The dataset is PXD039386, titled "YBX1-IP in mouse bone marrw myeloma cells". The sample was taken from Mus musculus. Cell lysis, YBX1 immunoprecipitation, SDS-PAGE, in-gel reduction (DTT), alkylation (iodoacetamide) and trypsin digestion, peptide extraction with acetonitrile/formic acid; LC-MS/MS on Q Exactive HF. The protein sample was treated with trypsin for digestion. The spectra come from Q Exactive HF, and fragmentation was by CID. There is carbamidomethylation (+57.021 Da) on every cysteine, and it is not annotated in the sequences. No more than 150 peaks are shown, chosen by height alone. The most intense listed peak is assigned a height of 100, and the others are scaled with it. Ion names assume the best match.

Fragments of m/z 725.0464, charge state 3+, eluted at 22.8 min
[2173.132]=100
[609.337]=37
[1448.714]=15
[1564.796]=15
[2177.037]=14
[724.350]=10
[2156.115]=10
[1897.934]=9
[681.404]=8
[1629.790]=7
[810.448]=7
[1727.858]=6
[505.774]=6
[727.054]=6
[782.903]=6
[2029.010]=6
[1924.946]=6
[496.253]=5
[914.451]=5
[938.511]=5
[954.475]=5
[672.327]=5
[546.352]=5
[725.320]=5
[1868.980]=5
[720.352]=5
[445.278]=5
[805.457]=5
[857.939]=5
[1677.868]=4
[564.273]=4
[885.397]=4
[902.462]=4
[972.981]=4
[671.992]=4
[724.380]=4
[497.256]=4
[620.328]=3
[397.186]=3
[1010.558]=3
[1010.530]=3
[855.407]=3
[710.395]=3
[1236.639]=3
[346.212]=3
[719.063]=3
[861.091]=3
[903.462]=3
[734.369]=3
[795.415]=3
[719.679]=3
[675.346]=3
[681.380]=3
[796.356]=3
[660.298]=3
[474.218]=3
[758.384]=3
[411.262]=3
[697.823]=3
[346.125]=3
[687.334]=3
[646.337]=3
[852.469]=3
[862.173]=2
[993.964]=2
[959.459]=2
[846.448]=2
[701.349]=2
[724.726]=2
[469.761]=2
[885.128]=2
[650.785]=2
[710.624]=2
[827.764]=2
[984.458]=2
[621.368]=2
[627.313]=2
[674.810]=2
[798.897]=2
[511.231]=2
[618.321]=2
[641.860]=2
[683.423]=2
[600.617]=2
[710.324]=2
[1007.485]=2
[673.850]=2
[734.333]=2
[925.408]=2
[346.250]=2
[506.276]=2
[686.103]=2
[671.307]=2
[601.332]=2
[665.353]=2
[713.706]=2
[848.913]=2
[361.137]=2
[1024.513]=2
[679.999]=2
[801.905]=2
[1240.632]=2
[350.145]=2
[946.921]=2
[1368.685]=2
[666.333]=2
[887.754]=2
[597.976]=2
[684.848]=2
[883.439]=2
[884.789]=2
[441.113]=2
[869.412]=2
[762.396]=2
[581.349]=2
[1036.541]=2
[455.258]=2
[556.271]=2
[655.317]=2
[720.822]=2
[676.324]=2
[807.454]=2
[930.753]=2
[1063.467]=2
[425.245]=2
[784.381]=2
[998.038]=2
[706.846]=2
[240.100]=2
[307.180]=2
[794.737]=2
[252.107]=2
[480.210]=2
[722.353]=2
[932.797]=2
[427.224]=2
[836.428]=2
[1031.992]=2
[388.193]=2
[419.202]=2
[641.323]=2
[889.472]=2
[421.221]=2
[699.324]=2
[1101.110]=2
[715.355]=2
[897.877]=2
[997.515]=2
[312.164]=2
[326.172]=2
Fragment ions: 346.212 y3, 445.278 y4, 681.404 y6, 810.448 y7, 938.511 y8, 469.761 y8 2+, 620.328 y11 2+, 1368.685 y12, 684.848 y12 2+, 734.369 y13 2+, 1564.796 y14, 782.903 y14 2+, 1677.868 y15, 397.186 b5, 496.253 b6, 609.337 b7, 805.457 b9, 1629.790 b16, 914.451 b18 2+, 676.324 y12-NH3 2+, 240.100 b3-NH3, 2173.132 parent, 326.172 internal PVE, 497.256 b6 M+1
Candidate: QAGAS(-h2o)VLPVETEAQEHVVAQK
Reliability: more likely than not
Next best: none in contention